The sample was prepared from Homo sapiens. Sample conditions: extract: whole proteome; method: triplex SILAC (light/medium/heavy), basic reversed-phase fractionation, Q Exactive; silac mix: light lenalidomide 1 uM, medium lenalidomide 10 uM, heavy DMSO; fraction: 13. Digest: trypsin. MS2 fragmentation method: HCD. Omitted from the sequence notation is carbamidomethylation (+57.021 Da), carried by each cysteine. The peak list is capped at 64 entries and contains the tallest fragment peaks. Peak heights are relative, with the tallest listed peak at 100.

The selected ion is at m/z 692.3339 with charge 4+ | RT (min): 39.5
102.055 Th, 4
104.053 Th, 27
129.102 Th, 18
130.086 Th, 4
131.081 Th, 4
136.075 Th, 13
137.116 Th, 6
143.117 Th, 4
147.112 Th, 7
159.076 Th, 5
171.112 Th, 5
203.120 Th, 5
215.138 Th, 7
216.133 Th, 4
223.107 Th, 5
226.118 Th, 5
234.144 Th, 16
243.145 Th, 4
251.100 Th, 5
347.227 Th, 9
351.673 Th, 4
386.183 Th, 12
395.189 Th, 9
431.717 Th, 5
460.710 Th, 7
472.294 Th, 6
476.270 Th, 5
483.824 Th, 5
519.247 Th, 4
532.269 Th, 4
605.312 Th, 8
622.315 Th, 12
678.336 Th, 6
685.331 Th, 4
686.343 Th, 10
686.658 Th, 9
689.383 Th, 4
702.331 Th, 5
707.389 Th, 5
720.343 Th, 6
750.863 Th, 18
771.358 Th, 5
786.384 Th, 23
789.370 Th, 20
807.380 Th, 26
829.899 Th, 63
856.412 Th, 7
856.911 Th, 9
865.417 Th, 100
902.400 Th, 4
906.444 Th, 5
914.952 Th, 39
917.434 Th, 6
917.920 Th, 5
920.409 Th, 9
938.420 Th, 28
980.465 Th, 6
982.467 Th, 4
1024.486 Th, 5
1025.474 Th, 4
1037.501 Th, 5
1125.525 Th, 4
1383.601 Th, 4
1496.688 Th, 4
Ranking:
1. NKTSTTSSMVASAEQPRGNVDEELSK (confidence 99%)
Modifications: none
Elemental formula: C111H188N34O46S
Monoisotopic mass: 2765.3138 Da
Explained intensity: 80%
Cleavages seen: 17 of 25
Observed mass: 2765.306 Da
Stretches of unproven order: N1-K2, T3-T5, T6-S7, P16-G18, N19-D21
Ions assigned:
y(16)++: 865.417
y(15)++: 829.899
y(17)++: 914.952
b(9): 938.420
imm(M): 104.053
b(8): 807.380
y(14)++: 786.384
b(8)-H2O: 789.370
y(13)++: 750.863
y(1)-H2O: 129.102
y(2): 234.144
y(11)++: 622.315
y(12)++: 686.343
y(16)-NH3++: 856.911
b(8)-H2O++: 395.189
y(3): 347.227
b(9)-H2O: 920.409
y(5): 605.312
y(16)-H2O++: 856.412
y(1): 147.112
b(9)-H2O++: 460.710
b(18)++: 917.434
b(7): 720.343
y(18)++: 980.465
int. VA: 171.112
b(2)-NH3: 226.118
y(17)-NH3++: 906.444
y(4): 476.270
int. AS: 159.076
b(7)-H2O: 702.331
b(7)-H2O++: 351.673
y(2)-H2O: 216.133
b(10)++: 519.247
b(2): 243.145
imm(E): 102.055
int. VA-CO: 143.117
y(1)-NH3: 130.086
int. AS-CO: 131.081
b(5): 532.269